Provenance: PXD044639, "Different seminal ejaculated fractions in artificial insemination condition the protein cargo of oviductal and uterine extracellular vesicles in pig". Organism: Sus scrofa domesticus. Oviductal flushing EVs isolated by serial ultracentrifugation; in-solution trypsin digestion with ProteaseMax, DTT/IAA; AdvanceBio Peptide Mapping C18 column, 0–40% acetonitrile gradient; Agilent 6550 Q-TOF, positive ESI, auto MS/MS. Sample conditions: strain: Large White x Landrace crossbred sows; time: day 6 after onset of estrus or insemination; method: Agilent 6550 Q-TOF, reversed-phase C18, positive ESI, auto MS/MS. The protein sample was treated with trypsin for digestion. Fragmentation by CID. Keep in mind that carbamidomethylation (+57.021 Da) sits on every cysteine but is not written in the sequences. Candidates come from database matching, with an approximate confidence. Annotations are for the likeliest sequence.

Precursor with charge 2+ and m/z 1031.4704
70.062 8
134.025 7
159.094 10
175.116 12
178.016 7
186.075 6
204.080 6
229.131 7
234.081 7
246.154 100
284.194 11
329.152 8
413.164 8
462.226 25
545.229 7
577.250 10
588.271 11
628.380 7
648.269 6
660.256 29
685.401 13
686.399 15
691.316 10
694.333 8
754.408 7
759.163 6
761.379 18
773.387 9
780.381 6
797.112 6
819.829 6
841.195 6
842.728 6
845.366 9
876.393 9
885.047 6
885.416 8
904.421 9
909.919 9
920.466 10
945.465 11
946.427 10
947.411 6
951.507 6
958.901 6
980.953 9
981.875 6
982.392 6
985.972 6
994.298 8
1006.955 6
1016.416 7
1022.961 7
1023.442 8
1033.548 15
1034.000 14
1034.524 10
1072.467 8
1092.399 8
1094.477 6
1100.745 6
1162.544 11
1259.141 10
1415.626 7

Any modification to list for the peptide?
No reportable modification.

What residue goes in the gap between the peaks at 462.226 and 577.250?
Subtraction gives 115.024, which matches the residue mass of aspartate (D) (115.027).

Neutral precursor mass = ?
Evaluating 2 × (m/z − 1.00728) gives 2060.926 Da.

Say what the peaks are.
y1 +R 175.116
y2 +A 246.154
y4 +TD 462.226
y5 +D 577.250
y7 +LA 761.379
y8 +D 876.393
b3 +GDR 329.152
b5 +SE 545.229
b6 +D 660.256
y2-NH3 229.131
parent-NH3 2+ 1022.961

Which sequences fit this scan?
GDRSEDLAINDDLADTDAR 99%